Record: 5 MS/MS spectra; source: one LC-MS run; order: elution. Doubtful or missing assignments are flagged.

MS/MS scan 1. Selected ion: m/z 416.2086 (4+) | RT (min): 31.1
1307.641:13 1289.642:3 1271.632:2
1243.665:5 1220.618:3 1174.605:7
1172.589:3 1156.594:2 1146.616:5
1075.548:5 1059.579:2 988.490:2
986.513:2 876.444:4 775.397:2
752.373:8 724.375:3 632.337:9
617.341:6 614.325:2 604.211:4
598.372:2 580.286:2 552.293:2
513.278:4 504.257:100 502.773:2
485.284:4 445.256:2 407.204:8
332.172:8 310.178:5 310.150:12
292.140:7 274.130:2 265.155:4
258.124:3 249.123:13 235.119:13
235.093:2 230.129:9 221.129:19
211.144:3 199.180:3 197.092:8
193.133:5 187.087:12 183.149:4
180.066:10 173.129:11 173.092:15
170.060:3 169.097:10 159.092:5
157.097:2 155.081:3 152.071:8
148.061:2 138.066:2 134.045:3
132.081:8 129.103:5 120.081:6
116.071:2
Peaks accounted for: y(11) 1307.641; a(2) 230.129; immonium W 159.092; y(7) 876.444; y(11)-H2O 1289.642; y(1) 134.045; b(2) 258.124; y(10) 1220.618; y(6) 775.397; y(8)++ 502.773
Leading candidate: AWPSTDKTKREEVD
Reliability: strong, 90%
Formula: C71H112N20O26; Precursor error: -0.2 ppm

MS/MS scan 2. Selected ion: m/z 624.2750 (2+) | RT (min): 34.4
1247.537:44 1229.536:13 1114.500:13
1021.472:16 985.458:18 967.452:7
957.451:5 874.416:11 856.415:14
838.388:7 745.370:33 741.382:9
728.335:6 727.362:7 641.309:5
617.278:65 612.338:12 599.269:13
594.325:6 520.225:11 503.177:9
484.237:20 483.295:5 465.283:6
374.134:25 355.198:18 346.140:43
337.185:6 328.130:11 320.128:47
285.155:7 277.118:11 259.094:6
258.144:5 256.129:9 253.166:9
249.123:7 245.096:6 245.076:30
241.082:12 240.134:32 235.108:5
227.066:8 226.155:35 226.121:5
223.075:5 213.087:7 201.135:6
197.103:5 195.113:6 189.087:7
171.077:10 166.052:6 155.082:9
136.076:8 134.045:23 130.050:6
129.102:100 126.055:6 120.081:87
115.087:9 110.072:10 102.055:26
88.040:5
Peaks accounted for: immonium F 120.081; y(5) 617.278; precursor 1247.537; a(3) 346.140; internal-KP 226.155; y(6) 745.370; internal-EK-H2O 240.134; y(2)-H2O 245.076; immonium E 102.055; b(3) 374.134; y(1) 134.045; internal-PKEE 484.237; b(8) 985.458; internal-EKP 355.198; y(8) 1021.472; b(7) 856.415; b(9) 1114.500; y(5)-H2O 599.269; internal-EE-H2O 241.082; y(4) 520.225; internal-FE 277.118; y(7) 874.416; b(4) 503.177; b(2) 227.066; y(6)-H2O 727.362; b(8)-H2O 967.452; internal-FE-CO 249.123; internal-EE 259.094; internal-EKP-H2O 337.185; internal-EKPK 483.295; internal-EK 258.144; immonium D 88.040
Leading candidate: (-17.03)-QDFEKPKEED
Reliability: very strong, 99%
Formula: C54H78N12O22; Precursor error: +0.1 ppm

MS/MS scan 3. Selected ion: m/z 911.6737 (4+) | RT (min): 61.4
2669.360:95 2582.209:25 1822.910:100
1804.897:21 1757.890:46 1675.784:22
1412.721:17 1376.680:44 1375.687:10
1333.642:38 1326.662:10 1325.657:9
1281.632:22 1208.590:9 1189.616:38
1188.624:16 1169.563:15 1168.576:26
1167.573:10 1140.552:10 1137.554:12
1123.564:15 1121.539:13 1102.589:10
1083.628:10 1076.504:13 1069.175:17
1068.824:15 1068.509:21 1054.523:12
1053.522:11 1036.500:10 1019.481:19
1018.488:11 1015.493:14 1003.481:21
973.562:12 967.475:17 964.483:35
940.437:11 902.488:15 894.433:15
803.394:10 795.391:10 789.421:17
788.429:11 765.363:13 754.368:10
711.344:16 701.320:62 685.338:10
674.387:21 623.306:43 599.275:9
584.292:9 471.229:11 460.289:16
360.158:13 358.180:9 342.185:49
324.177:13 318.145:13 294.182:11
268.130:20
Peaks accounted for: no ion series assigned
Leading candidate: unidentified

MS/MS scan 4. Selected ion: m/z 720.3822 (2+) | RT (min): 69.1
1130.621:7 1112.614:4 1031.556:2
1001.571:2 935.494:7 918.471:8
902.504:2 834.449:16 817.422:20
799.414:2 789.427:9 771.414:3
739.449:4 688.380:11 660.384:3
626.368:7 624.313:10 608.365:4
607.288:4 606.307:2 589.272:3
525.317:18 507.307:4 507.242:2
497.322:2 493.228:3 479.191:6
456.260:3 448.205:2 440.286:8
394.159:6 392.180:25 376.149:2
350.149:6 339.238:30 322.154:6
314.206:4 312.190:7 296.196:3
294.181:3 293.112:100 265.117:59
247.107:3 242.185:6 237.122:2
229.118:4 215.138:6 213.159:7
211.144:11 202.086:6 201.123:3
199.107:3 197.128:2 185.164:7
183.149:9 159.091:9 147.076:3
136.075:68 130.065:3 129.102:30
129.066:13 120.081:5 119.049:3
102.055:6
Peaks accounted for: b(2) 293.112; immonium Y 136.075; a(2) 265.117; internal-PLK 339.238; b(3) 392.180; y(6)-NH3 817.422; internal-PLKW 525.317; y(6) 834.449; y(1)-H2O 129.066; internal-PL 211.144; internal-PLKWY 688.380; y(4) 624.313; internal-PL-CO 183.149; immonium W 159.091; internal-TPLK 440.286; y(7)-NH3 918.471; b(9) 1130.621; internal-VL-CO 185.164; y(7) 935.494; internal-VL 213.159; internal-LTP 312.190; internal-WY-CO 322.154; immonium E 102.055; y(3)-NH3 479.191; internal-LT 215.138; internal-WY 350.149; internal-LK 242.185; b(9)-H2O 1112.614; internal-EV 229.118; internal-VLT 314.206; y(4)-NH3 607.288; internal-EV-CO 201.123; internal-LTP-H2O 294.181; internal-VLT-H2O 296.196; internal-TP 199.107; y(1) 147.076; y(8)-NH3 1031.556; b(5) 606.307; internal-LT-H2O 197.128
Leading candidate: YEVLTPLKWYQ
Reliability: very strong, 99%
Formula: C71H102N14O18; Precursor error: +0.1 ppm

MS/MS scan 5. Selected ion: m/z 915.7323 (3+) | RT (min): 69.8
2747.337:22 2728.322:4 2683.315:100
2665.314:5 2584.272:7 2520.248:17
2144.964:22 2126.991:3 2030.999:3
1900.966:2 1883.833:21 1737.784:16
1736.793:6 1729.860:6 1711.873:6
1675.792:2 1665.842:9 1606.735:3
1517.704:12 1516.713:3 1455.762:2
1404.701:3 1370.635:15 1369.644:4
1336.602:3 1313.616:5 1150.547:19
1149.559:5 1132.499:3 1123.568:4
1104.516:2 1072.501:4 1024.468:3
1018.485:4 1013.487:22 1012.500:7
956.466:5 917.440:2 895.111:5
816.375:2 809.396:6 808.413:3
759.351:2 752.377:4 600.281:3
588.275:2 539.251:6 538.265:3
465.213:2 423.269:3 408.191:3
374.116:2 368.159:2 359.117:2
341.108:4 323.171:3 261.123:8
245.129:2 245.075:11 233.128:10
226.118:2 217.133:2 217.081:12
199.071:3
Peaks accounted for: y(18) 2144.964; y(9) 1013.487; y(10) 1150.547; y(15) 1737.784; y(12) 1370.635; y(13) 1517.704; y(7) 809.396; y(4) 539.251; y(8) 956.466; y(11) 1313.616; y(6) 752.377; y(17)++ 1024.468; internal-PYF 408.191; internal-PYFG 465.213; y(13)++ 759.351
Leading candidate: NEEGGNPYFGYFGYHGFGGRPPYY
Reliability: very strong, 99%
Formula: C131H161N31O36; Precursor error: +1.1 ppm

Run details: The sample was prepared from Homo sapiens. The study tests whether LC-MS/MS peptidomics of tooth enamel can estimate the sex of human remains by detecting X- and Y-chromosome amelogenin peptides. Teeth from 23 individuals of different archaeological age, preservation state and tooth generation (deciduous and permanent) were acid-etched and analysed. Two teeth were etched three times in succession; the others were etched once. Enamel etched with 1.5 M HCl (three 4-min or one 10-min incubation), dried, desalted on SDB-XC StageTips; nanoLC on 50 cm C18 column, Q Exactive Plus, data-dependent HCD MS/MS. Sample conditions: material: tooth enamel (archaeological remains). No protease was added before measurement.